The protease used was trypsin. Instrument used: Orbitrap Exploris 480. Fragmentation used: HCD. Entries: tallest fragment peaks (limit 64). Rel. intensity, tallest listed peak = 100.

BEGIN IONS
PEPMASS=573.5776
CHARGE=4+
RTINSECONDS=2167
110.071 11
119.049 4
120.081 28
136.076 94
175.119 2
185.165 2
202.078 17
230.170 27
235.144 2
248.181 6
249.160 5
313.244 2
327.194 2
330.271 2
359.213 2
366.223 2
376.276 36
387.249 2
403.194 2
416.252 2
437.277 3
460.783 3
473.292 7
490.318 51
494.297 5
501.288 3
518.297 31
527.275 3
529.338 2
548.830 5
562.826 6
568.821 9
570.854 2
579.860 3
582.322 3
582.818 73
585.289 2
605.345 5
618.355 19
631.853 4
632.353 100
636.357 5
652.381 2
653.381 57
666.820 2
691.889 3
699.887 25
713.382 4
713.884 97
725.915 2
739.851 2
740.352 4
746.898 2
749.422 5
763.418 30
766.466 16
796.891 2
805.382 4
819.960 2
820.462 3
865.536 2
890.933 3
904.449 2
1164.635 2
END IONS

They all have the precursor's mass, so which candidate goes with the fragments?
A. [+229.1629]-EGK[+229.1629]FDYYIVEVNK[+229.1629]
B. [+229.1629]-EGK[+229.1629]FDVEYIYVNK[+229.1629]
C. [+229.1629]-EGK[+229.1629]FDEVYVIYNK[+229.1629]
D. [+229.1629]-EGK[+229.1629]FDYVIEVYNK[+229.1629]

Final answer: C, [+229.1629]-EGK[+229.1629]FDEVYVIYNK[+229.1629].

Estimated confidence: confident, 99%
Fragment ions: 376.276 (y(1)+), 490.318 (y(2)+), 653.381 (y(3)+), 327.194 (y(3)++), 766.466 (y(4)+), 865.536 (y(5)+), 359.213 (b(1)+), 387.249 (b(3)++), 460.783 (b(4)++), 518.297 (b(5)++), 1164.635 (b(6)+), 582.818 (b(6)++), 632.353 (b(7)++), 713.884 (b(8)++), 763.418 (b(9)++), 819.960 (b(10)++), 473.292 (y(2)-NH3+), 636.357 (y(3)-NH3+), 120.081 (imm. F), 136.076 (imm. Y), 230.170 (cleaved tag), 820.462 (b(10)++ isotope)